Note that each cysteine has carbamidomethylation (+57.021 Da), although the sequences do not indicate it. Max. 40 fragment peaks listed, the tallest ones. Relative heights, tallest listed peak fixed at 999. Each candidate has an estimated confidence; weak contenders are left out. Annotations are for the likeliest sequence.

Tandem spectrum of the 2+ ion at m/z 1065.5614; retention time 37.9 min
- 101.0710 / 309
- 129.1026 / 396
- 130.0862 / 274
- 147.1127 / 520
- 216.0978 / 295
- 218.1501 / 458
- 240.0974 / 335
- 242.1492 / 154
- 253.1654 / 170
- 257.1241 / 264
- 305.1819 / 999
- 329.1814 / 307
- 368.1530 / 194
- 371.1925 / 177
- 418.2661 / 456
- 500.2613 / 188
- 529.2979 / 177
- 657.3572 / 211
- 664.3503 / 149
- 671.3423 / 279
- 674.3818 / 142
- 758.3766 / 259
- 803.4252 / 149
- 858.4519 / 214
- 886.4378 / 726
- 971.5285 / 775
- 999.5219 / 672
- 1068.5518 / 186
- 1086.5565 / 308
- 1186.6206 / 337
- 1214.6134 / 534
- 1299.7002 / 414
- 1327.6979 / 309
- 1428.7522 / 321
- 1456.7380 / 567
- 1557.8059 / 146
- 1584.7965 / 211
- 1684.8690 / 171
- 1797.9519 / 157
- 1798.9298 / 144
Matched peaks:
305.1819	y3
971.5285	a9
886.4378	b8
999.5219	b9
1456.7380	b13
1214.6134	b11
147.1127	y1
218.1501	y2
418.2661	y4
1299.7002	a12
129.1026	y1-H2O
1186.6206	a11
1428.7522	a13
101.0710	immonium Q
1327.6979	b12
1086.5565	b10
329.1814	SQI internal
216.0978	SQ internal
671.3423	b6
130.0862	y1-NH3
257.1241	QQ internal
758.3766	b7
657.3572	y6-NH3
1584.7965	b14
500.2613	b9^2
1068.5518	b10-H2O
529.2979	y5-NH3
371.1925	QLE internal
253.1654	b2-NH3
242.1492	QI internal
803.4252	y7
664.3503	b12^2
674.3818	y6
Ranked matches: {"LRENSASQISQLEQQLSAK": 0.99}
Mods: none; Share of listed intensity explained: 90%; Observed mass: 2129.108 Da; Residues the ladder does not order: L1-A6

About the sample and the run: Recorded for this sample: run type: standard. The technique used to fragment the peptides was HCD. These are synthetic peptides, not a digest.